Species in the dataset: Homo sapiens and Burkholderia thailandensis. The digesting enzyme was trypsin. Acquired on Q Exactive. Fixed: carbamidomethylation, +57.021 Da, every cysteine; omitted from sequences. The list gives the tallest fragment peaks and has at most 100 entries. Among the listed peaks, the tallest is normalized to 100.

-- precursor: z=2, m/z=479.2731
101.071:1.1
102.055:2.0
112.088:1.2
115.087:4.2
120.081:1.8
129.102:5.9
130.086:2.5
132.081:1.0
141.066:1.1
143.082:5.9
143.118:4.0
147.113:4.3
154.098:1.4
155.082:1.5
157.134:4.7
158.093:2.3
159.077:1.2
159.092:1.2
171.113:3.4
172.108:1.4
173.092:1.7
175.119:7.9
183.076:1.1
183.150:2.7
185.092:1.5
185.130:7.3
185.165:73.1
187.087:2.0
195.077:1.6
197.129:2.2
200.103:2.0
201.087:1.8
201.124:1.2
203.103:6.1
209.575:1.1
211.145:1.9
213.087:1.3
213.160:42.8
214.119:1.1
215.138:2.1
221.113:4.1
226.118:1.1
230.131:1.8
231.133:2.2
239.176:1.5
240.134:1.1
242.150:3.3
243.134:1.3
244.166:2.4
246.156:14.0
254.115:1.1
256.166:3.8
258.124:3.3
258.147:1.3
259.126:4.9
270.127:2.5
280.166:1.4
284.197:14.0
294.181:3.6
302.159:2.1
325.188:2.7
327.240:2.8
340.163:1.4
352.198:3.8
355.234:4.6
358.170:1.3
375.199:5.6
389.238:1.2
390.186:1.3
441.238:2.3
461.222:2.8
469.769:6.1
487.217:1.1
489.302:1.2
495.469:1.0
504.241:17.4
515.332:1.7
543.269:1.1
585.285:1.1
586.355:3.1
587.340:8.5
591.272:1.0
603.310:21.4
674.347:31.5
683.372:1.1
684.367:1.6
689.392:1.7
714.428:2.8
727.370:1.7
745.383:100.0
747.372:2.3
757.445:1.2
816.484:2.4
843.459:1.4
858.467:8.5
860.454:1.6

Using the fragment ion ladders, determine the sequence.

Precursor: m/z 479.2731; charge: 2+; neutral mass: 956.532 Da.

y ions: C-terminus first, starting mass water plus a proton (19.018):
y1 175.119: +156.101 = R
y2 246.156: +71.037 = A
y3 375.199: +129.043 = E
y4 504.241: +129.042 = E
y5 603.310: +99.069 = V
y6 674.347: +71.037 = A
y7 745.383: +71.036 = A
y8 858.467: +113.084 = L/I
What is left from the last y ion to MH+: 99.07 = V

b series | from N-terminus | start H+ (1.007):
b2 213.160: +212.153 = possibly L/I + V (order not shown)
b3 284.197: +71.037 = A
b4 355.234: +71.037 = A

The match is the peptide VLAAVEEAR. Its calculated mass is 956.529 Da. Note that the steps do not separate L from I.

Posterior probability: 99%
Ions assigned: 175.119: y1, 246.156: y2, 375.199: y3, 504.241: y4, 603.310: y5, 302.159: y5^2, 674.347: y6, 745.383: y7, 858.467: y8, 213.160: b2, 284.197: b3, 355.234: b4, 158.093: y1-NH3, 358.170: y3-NH3, 487.217: y4-NH3, 727.370: y7-H2O, 185.165: a2, 327.240: a4, 115.087: int. AA-CO, 143.082: int. AA, 143.118: int. AV-CO, 157.134: int. LA-CO, 171.113: int. AV, 173.092: int. EA-CO, 183.076: int. EA-H2O, 185.130: int. LA, 201.087: int. EA, 242.150: int. AAV, 256.166: int. LAA, 102.055: immonium E, 112.088: immonium R-NH3